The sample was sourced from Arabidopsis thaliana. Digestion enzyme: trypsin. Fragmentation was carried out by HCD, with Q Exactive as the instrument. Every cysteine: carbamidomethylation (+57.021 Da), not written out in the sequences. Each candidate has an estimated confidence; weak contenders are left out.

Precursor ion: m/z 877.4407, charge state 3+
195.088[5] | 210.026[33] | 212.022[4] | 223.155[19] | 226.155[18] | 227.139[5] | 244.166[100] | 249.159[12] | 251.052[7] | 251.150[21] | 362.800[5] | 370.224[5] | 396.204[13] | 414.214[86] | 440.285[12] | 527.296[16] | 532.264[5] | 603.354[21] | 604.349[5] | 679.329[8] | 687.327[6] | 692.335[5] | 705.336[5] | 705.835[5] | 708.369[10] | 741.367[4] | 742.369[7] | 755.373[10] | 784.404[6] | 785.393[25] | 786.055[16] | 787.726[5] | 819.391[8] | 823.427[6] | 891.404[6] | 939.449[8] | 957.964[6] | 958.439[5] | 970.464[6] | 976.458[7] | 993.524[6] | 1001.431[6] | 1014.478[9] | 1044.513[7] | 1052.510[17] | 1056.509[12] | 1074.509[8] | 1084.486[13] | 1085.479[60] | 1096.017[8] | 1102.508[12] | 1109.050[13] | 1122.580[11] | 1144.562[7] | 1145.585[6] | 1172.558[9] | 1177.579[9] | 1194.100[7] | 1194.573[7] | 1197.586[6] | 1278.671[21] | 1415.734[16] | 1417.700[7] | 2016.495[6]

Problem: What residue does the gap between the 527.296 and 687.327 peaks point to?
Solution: The spacing of 160.031 matches cysteine (C) with carbamidomethylation, whose residue mass is 160.031.

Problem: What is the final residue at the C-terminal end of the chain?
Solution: Residue: lysine (K).

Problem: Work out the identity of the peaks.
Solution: 244.166: y2 +PK, 440.285: y4 +PV, 603.354: y5 +Y, 1122.580: y9, 1278.671: y11 +GV, 1415.734: y12 +H, 708.369: y12++, 1052.510: y18++, 1109.050: y19++ +I, 1177.579: y20++ +H, 785.393: y20+++, 414.214: b3 +YLH, 527.296: b4 +I, 687.327: b5 +C, 1102.508: b9, 705.336: b12++ +IHG, 819.391: b14++ +VE, 1014.478: b17++ +FKD, 1096.017: b18++ +Y, 226.155: y2-H2O, 227.139: y2-NH3, 396.204: b3-H2O, 1084.486: b9-H2O, 1085.479: b9-NH3, 1197.586: b10-H2O, 249.159: a2, 1074.509: a9, 195.088: HG internal, 223.155: LH-CO internal, 251.150: LH internal, 705.835: b12++ iso1

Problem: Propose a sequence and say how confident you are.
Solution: YLHICANETIHGVEFKDYPVPK - near certain